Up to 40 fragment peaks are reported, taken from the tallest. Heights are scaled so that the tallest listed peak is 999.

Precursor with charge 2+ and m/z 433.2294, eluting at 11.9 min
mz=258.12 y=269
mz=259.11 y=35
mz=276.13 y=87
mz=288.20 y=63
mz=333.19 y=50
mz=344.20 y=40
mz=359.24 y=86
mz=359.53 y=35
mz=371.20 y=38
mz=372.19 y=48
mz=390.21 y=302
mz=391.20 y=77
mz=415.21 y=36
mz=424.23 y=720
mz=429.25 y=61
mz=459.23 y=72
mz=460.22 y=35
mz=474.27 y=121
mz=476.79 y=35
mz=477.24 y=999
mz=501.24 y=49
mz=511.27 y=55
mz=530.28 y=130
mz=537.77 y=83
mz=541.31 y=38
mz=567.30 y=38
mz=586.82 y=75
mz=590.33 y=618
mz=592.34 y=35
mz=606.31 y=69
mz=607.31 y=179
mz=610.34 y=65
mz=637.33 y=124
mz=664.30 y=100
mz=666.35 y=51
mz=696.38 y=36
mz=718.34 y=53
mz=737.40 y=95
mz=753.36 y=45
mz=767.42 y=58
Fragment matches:
- y3, 333.19
- y4, 390.21
- y5, 477.24
- y6, 590.33
- y7, 737.40
- b2, 276.13
- y5-NH3, 460.22
- b2-H2O, 258.12
- b2-NH3, 259.11
- b3-H2O, 371.20
- b3-NH3, 372.19
- b4-NH3, 459.23
- precursor-H2O^2, 424.23
Sequence: QFISGTGR
Assignment confidence: very high, 99%
Not ruled out: nothing close
PTMs: none; Precursor mass error: -1.3 ppm; Matched intensity: 65%; Source protein: oxoglutarate dehydrogenase (succinyl-transferring) (sucA, Q1CZK3); Location: 665-672; Protein's organism: Myxococcus xanthus; Measured neutral mass: 864.444 Da

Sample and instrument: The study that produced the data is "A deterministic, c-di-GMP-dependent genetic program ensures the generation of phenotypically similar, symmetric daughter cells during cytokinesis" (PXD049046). In terms of species, the sample is from Myxococcus xanthus. The sample: material: cells; treatment: biotin 100 µM and cephalexin 35 µg/ml; time: 4 h; medium: 1% CTT liquid medium; extract: streptavidin enrichment of biotinylated proteins, on-bead tryptic digest. The proteins were cleaved with trypsin. These are HCD spectra acquired on Orbitrap Exploris 480.